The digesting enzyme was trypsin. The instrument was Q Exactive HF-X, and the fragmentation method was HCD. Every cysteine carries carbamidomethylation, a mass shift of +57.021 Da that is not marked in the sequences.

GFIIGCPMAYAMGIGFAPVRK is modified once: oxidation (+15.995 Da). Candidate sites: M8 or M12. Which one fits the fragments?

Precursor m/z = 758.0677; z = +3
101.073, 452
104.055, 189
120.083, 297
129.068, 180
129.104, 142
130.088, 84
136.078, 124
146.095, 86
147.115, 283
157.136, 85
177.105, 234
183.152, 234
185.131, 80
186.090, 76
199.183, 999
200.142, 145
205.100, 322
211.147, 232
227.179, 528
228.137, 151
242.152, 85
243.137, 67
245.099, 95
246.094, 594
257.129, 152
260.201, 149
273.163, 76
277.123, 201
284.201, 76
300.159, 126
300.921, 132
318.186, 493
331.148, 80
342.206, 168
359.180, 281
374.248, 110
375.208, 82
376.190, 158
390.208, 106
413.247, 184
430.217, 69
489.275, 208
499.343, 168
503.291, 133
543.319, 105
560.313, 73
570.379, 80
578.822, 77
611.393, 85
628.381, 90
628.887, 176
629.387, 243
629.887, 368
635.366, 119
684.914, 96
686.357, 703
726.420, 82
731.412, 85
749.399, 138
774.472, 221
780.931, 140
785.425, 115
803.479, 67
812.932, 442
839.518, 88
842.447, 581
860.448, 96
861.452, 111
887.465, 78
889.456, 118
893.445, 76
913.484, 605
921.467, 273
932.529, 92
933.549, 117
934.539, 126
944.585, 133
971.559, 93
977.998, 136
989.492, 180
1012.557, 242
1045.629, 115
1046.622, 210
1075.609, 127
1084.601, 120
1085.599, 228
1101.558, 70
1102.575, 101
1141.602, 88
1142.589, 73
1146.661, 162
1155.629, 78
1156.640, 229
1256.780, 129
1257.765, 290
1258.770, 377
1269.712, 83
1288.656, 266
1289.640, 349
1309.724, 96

Compatible with y11+ at 1146.661 and y12+ at 1309.724: M8. Not compatible: M12. The site of modification is M8; the peptide is GFIIGCPM(+15.99)AYAMGIGFAPVRK.

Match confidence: confident
Peak labels: imm. M (104.055) | imm. F (120.083) | y1-H2O+ (129.104) | y1-NH3+ (130.088) | imm. Y (136.078) | y1+ (147.115) | a2+ (177.105) | b2+ (205.100) | internal GIG (228.137) | internal IIG (284.201) | b3+ (318.186) | internal IGC (331.148) | internal MGIG (359.180) | internal GIGF (375.208) | y4+ (499.343) | y5+ (570.379) | y7+ (774.472) | y15-CH4SO++ (780.931) | y15++ (812.932) | y17-CH4SO++ (889.456) | y17++ (921.467) | y9+ (944.585) | y18++ (977.998) | y11+ (1146.661) | y12+ (1309.724)
Looks chimeric with: ILFEVAGVPEDVAR [z=2] - b2+ (227.179) | b3+ (374.248) | b4+ (503.291) | y6+ (686.357) | y7+ (785.425) | y8+ (842.447) | y9+ (913.484) | y10+ (1012.557) | y11+ (1141.602)